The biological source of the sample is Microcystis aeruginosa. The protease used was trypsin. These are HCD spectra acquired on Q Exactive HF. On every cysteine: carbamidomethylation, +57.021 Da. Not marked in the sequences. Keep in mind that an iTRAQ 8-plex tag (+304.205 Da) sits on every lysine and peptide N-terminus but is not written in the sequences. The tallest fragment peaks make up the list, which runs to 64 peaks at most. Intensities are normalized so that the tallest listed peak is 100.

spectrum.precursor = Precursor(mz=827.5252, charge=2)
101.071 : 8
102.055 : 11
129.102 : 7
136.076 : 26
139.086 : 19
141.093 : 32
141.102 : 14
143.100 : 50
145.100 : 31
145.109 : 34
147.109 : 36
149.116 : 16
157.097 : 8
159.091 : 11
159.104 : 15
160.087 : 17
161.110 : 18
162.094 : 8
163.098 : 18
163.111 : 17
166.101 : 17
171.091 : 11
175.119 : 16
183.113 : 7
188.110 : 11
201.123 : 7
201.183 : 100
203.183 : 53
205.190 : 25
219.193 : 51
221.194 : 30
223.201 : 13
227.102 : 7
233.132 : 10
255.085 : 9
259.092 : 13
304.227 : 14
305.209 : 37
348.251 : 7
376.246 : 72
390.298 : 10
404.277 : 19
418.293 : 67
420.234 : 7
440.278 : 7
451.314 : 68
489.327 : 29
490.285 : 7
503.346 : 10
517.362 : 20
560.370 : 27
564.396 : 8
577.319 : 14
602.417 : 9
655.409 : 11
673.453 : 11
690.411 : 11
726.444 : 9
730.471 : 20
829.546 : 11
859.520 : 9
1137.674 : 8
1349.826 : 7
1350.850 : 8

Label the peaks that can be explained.
451.314 is y1; 655.409 is y3; 726.444 is y4; 376.246 is b1; 489.327 is b2; 560.370 is b3; 673.453 is b4; 730.471 is b5; 829.546 is b6; 348.251 is a1

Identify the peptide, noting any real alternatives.
AIALGVVAGFK
Assignment confidence: 99%